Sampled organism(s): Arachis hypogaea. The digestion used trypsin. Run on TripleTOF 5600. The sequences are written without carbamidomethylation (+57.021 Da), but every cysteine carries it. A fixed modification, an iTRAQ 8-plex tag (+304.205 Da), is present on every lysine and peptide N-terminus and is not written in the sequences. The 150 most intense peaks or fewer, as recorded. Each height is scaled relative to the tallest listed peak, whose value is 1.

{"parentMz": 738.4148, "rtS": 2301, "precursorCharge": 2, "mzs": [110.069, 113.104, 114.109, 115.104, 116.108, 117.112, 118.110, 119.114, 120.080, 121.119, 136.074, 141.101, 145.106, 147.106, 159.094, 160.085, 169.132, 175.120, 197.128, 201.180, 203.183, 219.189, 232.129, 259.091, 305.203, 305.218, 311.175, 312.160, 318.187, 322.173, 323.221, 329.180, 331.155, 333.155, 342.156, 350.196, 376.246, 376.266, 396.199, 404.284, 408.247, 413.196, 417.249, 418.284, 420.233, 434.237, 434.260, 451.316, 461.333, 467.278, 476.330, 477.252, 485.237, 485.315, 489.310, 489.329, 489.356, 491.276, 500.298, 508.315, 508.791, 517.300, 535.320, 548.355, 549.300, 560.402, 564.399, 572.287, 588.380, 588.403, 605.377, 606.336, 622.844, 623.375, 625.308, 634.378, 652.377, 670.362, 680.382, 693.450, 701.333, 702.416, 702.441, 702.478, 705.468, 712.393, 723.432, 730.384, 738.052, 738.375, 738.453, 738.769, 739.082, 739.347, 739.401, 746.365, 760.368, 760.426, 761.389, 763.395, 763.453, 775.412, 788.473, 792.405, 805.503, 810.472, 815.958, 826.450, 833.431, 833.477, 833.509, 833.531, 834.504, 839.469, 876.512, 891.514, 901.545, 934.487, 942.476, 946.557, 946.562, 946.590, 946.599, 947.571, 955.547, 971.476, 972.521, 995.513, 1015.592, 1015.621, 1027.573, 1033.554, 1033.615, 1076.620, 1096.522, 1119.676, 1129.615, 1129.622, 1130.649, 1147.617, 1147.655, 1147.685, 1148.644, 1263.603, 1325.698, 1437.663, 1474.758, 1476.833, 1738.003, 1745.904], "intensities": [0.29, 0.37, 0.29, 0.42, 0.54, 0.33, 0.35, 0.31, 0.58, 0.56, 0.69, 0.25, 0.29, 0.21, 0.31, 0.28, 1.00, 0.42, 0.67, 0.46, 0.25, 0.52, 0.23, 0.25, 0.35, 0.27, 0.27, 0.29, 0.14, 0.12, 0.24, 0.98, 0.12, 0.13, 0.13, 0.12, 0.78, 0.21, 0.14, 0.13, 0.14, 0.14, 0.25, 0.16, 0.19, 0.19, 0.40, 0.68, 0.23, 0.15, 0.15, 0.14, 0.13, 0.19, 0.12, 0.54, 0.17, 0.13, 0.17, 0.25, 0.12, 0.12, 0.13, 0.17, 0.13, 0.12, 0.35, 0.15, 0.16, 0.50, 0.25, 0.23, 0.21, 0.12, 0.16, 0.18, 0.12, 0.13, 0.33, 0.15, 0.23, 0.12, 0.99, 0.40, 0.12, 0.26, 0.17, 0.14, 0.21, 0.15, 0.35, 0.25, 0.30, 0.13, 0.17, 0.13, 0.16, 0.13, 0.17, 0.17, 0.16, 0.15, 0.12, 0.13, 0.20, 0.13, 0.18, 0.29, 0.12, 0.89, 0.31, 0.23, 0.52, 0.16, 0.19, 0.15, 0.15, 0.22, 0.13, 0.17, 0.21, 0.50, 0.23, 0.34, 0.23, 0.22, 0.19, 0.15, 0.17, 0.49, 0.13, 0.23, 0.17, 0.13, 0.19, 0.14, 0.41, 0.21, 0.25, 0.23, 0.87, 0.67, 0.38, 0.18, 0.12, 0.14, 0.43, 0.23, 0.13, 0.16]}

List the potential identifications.
ALVNMISNPVN 99%

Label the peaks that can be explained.
reporter ion 113.104
reporter ion 114.109
reporter ion 115.104
reporter ion 116.108
reporter ion 117.112
reporter ion 118.110
reporter ion 119.114
reporter ion 121.119
y2 232.129
y3-NH3 312.160
y3 329.180
b1 376.246
a2 461.333
b2 489.329
a3 560.402
b3 588.403
b4 702.441
b5 833.477
b6 946.562
b7-H2O 1015.592
b7 1033.615
b8-H2O 1129.622
b8 1147.655